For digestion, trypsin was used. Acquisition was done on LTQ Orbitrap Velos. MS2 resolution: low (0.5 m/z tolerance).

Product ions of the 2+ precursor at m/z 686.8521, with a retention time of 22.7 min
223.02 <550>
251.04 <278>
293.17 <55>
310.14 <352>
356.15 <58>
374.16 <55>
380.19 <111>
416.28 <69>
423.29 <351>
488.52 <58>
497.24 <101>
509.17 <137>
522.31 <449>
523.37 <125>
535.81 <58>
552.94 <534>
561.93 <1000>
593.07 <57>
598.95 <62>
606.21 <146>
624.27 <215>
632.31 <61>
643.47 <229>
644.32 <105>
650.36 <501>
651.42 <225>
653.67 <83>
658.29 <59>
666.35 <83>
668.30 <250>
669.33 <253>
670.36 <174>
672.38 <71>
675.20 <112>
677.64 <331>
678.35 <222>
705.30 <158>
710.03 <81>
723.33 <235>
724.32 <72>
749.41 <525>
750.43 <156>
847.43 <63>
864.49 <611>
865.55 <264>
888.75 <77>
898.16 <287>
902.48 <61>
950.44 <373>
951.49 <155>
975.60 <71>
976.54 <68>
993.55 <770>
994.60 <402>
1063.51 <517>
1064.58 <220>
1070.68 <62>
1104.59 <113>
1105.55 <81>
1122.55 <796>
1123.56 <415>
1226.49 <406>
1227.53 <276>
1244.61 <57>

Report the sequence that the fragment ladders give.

Precursor record: m/z 686.8521 | charge 2+ | neutral mass 1371.690 Da.

y ladder, starting at 19.018 for water plus a proton, read from the C-terminus:
y2 310.14: +291.12 = possibly C(+57.02) + M, or K/Q + Y (order not shown)
y3 423.29: +113.15 = L/I
y4 522.31: +99.02 = V
y5 650.36: +128.05 = K/Q
y6 749.41: +99.05 = V
y7 864.49: +115.08 = D
y8 993.55: +129.06 = E
y9 1122.55: +129.00 = E
Final y -> MH+: 250.15 = possibly H + L/I, or S + Y (order not shown)

b series, N-terminal end first, starting from the mass of a proton (1.007):
b2 251.04: +250.03 = possibly H + L/I, or S + Y (order not shown)
b3 380.19: +129.15 = E
b4 509.17: +128.98 = E
b5 624.27: +115.10 = D
b6 723.33: +99.06 = V
b8 950.44: +227.11 = possibly A + R, or K/Q + V, or L/I + N (order not shown)
b9 1063.51: +113.07 = L/I
b10 1226.49: +162.98 = Y
Last b -> MH+ - H2O (whole peptide): 128.20 = K/Q

Sequence with mass gaps: [gap 250.03]EEDV(K/Q)VLY(K/Q). I and L are not distinguished.

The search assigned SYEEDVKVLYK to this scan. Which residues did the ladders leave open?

250.03: SY, 250.095 by calculation
Its calculated mass is 1371.692 Da, and the precursor gives 1371.690.

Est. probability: 0.99
Annotation: 561.93 is y9(2+) | 1122.55 is y9 | 993.55 is y8 | 864.49 is y7 | 223.02 is a2 | 749.41 is y6 | 1063.51 is b9 | 650.36 is y5 | 522.31 is y4 | 1123.56 is y9 iso1 | 1226.49 is b10 | 994.60 is y8 iso1 | 950.44 is b8 | 310.14 is y2 | 423.29 is y3 | 677.64 is precursor-18(2+) | 251.04 is b2 | 1227.53 is b10 iso1 | 865.55 is y7 iso1 | 723.33 is b6 | 643.47 is y10(2+) | 651.42 is y5 iso1 | 1064.58 is b9 iso1 | 624.27 is b5 | 705.30 is b6-18 | 750.43 is y6 iso1 | 951.49 is b8 iso1 | 606.21 is b5-18 | 509.17 is b4 | 523.37 is y4 iso1 | 1104.59 is y9-18 | 380.19 is b3 | 497.24 is y8(2+) | 724.32 is b6 iso1 | 975.60 is y8-18 | 847.43 is y7-17 | 632.31 is y5-18 | 293.17 is y2-17